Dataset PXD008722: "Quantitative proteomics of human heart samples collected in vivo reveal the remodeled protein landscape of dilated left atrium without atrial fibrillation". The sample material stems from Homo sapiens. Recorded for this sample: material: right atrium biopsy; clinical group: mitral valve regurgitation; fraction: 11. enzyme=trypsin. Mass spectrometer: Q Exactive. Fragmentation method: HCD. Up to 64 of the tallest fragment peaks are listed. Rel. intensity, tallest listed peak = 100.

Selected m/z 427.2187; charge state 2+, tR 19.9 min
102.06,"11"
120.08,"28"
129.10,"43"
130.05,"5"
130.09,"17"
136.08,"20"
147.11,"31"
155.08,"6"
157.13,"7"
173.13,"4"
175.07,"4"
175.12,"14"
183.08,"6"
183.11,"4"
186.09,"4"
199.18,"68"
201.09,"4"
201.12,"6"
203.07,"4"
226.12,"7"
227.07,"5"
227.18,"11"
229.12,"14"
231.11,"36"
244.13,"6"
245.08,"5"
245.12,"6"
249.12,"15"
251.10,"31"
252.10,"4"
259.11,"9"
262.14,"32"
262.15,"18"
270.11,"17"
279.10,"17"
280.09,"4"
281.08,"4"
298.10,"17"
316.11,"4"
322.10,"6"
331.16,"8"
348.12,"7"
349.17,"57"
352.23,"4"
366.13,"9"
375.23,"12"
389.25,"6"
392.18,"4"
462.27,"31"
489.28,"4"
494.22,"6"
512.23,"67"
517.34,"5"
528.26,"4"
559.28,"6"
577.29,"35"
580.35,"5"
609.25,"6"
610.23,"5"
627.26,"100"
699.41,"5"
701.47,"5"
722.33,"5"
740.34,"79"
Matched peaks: [(147.11, "y1"), (262.14, "y2"), (349.17, "y3"), (512.23, "y4"), (627.26, "y5"), (740.34, "y6"), (227.18, "b2"), (129.10, "y1-H2O"), (130.09, "y1-NH3"), (244.13, "y2-H2O"), (331.16, "y3-H2O"), (494.22, "y4-H2O"), (609.25, "y5-H2O"), (610.23, "y5-NH3"), (722.33, "y6-H2O"), (199.18, "a2"), (175.07, "int SD-CO"), (201.12, "int LD-CO"), (203.07, "int SD"), (229.12, "int LD"), (251.10, "int YS"), (279.10, "int DY"), (348.12, "int DYS-H2O"), (366.13, "int DYS"), (392.18, "int LDY"), (136.08, "imm(Y)")]
Putative peptide: ILDYSDK 0.99
Calculated monoisotopic mass: 852.4229 Da; Explained intensity: 64%; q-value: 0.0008; Source protein: Leucine-rich repeat-containing protein 40 (LRRC40, Q9H9A6); Taxon: Homo sapiens